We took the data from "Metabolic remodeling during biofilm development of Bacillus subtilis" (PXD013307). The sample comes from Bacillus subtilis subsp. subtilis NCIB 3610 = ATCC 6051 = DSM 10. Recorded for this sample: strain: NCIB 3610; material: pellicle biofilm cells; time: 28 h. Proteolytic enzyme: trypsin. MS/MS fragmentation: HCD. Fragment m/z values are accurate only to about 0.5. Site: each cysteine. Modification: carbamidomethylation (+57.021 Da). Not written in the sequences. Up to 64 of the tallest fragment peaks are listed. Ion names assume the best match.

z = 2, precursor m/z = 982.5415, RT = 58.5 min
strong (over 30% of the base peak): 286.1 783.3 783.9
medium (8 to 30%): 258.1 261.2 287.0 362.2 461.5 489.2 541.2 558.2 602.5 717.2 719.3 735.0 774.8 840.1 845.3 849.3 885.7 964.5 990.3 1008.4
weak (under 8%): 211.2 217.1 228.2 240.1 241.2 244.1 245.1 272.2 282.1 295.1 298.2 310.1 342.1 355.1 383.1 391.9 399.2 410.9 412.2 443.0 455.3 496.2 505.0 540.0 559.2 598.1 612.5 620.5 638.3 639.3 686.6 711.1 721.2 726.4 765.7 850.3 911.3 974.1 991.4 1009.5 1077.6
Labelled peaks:
261.2	y2 +NK
362.2	y3 +T
558.2	y5 +PV
721.2	y6 +Y
849.3	y7 +K
964.5	y8 +D
1077.6	y9 +I
735.0	y12^2 +PFF
783.3	y13^2 +P
840.1	y14^2 +L
286.1	b2 +VW
399.2	b3 +L
496.2	b4 +P
244.1	y2-NH3
541.2	y5-NH3
258.1	a2
559.2	y5 13C
850.3	y7 13C
Match: VWLPPFFIDKYPVTNK 99%
Modifications: none
Formula: C99H142N20O22
Monoisotopic mass: 1963.0608 Da
Mass error: +3.9 ppm
Intensity explained: 49%
Observed mass: 1963.068 Da
Stretches of unproven order: V1-W2, P5-F7, P12-V13, N15-K16